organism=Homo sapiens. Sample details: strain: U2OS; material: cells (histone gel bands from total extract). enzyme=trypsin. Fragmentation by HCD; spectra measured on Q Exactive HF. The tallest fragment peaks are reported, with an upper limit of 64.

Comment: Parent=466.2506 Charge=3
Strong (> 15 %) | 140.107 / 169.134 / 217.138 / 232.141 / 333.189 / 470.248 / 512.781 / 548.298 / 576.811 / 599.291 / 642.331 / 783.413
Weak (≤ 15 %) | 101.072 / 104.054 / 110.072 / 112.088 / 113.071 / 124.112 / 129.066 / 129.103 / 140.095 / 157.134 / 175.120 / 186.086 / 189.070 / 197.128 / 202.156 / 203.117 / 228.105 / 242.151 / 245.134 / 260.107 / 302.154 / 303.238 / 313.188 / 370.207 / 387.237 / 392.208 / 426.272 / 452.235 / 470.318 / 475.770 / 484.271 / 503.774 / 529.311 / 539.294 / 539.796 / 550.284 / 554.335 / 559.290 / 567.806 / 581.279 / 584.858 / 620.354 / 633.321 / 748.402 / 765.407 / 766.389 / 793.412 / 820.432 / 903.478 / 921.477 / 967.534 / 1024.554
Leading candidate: LMGAGK(+56.03)K(+56.03)EHTGR
How sure: good, 90%
Not ruled out: none close
Mods: propionylation on K6 and propionylation on K7; Elemental formula: C59H101N19O18S; Calculated mass: 1395.7293 Da; Matched intensity: 68%; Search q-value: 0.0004; From protein: Small acidic protein (SMAP, O00193); Species: Homo sapiens; Precursor neutral mass: 1395.730 Da; Stretches of unproven order: none
Labelled peaks:
101.072 → internal-GA-CO
104.054 → Imm-M
110.072 → Imm-H
112.088 → Imm-R-NH3
129.066 → internal-GA
175.120 → y1
186.086 → internal-GAG
189.070 → internal-MG
217.138 → a2
232.141 → y2
242.151 → internal-GK(+56.03)
245.134 → b2
260.107 → internal-MGA
302.154 → b3
313.188 → internal-AGK(+56.03)
333.189 → y3
370.207 → internal-GAGK(+56.03)
392.208 → y6^2+
426.272 → internal-GK(+56.03)K(+56.03)
452.235 → y4-H2O
470.248 → y4
484.271 → y7^2+
503.774 → y8-H2O^2+
512.781 → y8^2+
539.294 → y9-H2O^2+
539.796 → y9-H2O^2+ 13C
548.298 → y9^2+
567.806 → y10-H2O^2+
576.811 → y10^2+
581.279 → y5-H2O
599.291 → y5
633.321 → y11-H2O^2+
642.331 → y11^2+
765.407 → y6-H2O
766.389 → y6-NH3
783.413 → y6
967.534 → y7
1024.554 → y8